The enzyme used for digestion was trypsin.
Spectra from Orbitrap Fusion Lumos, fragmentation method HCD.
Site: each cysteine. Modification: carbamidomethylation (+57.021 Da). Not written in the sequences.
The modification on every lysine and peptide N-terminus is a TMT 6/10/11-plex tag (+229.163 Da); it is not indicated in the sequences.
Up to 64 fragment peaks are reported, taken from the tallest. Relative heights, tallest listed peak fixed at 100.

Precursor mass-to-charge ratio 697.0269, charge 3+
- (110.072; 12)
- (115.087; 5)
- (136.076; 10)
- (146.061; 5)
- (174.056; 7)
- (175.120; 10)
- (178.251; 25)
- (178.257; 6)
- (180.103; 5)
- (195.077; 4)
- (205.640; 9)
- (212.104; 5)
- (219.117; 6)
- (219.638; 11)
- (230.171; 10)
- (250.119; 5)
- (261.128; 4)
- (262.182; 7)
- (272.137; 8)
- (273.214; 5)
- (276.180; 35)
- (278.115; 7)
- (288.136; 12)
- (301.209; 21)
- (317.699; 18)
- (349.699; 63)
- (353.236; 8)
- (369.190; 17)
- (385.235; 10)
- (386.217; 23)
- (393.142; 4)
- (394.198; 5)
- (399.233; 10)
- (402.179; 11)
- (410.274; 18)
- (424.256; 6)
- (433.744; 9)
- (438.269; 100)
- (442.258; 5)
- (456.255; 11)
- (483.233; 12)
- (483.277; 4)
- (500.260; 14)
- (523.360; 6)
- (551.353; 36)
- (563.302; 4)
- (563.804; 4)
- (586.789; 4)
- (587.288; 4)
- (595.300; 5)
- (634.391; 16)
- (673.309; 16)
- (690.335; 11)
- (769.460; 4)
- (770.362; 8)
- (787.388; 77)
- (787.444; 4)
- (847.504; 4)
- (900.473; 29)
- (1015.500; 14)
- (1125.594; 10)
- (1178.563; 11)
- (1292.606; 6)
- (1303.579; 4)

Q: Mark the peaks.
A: Imm-H (110.072), Imm-Y (136.076), y1 (175.120), internal-NP (212.104), b2²⁺ (219.638), tag ion (230.171), internal-NY-CO (250.119), internal-LM[+15.9949] (261.128), y2-NH3 (272.137), a1 (273.214), b3²⁺ (276.180), internal-NY (278.115), internal-PW[+3.9949] (288.136), b1 (301.209), b4²⁺ (349.699), y3-NH3 (369.190), y3 (386.217), internal-NYD (393.142), y6²⁺ (394.198), b5²⁺ (399.233), internal-PW[+3.9949]N (402.179), a2 (410.274), b2 (438.269), b6²⁺ (456.255), y4-NH3 (483.233), y4 (500.260), a3 (523.360), b3 (551.353), b8-NH3²⁺ (586.789), b8-NH3²⁺ isotope (587.288), b8²⁺ (595.300), b4-CH4SO (634.391), y5-NH3 (673.309), y5 (690.335), y6-NH3 (770.362), y6 (787.388), b6-CH4SO (847.504), y7 (900.473), y8 (1015.500), b8-CH4SO (1125.594), y9 (1178.563), y10 (1292.606)

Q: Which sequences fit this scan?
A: AHLM[+15.9949]VNYDLPW[+3.9949]NPNR [90%]

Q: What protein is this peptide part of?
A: Helicase domain protein (Dhaf_0637, B8FV56), residues 571 to 585.